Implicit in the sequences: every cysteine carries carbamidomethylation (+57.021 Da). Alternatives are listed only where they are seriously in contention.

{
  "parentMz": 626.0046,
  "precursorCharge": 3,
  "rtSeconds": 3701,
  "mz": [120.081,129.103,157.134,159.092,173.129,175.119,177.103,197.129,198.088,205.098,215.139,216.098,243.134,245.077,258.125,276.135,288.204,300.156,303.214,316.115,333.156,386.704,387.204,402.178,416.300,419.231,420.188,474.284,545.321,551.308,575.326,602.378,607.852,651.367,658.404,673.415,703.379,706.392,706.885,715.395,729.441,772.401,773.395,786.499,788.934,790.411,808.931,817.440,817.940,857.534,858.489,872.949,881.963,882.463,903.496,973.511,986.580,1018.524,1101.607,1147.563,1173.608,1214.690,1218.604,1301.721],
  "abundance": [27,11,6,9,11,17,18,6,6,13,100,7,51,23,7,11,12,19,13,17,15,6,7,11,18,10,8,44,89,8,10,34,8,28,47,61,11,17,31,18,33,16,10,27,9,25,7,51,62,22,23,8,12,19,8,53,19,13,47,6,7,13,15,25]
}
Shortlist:
1) LEGFQSIDEAIAWLRK 0.99
PTMs: none
Mass error: +1.6 ppm
Explained intensity: 64%
Bond coverage: 14 of 15
Source protein: Protein FAM167A (FAM167A, Q96KS9)
Residues whose order the peaks leave open: R15-K16
Peak annotations: imm F = 120.081 | y1-H2O = 129.103 | imm W = 159.092 | int(GF-CO) = 177.103 | int(QS-H2O) = 198.088 | int(GF) = 205.098 | a2 = 215.139 | int(QS) = 216.098 | b2 = 243.134 | int(DE) = 245.077 | int(AW) = 258.125 | int(FQ) = 276.135 | b3 = 300.156 | y2 = 303.214 | int(DEA) = 316.115 | int(GFQ) = 333.156 | y3 = 416.300 | int(GFQS) = 420.188 | y9++ = 551.308 | y4 = 602.378 | y10++ = 607.852 | y11++ = 651.367 | y5 = 673.415 | y12-H2O++ = 706.392 | y12-NH3++ = 706.885 | y12++ = 715.395 | y6 = 786.499 | y13++ = 788.934 | y14-NH3++ = 808.931 | y14++ = 817.440 | y14++ M+1 = 817.940 | y7 = 857.534 | y15-H2O++ = 872.949 | y15++ = 881.963 | y15++ M+1 = 882.463 | y8 = 986.580 | y9 = 1101.607 | y10 = 1214.690 | y11 = 1301.721

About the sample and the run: Taxonomy: Homo sapiens. Peptides were produced with trypsin as the protease. Dissociation method: HCD.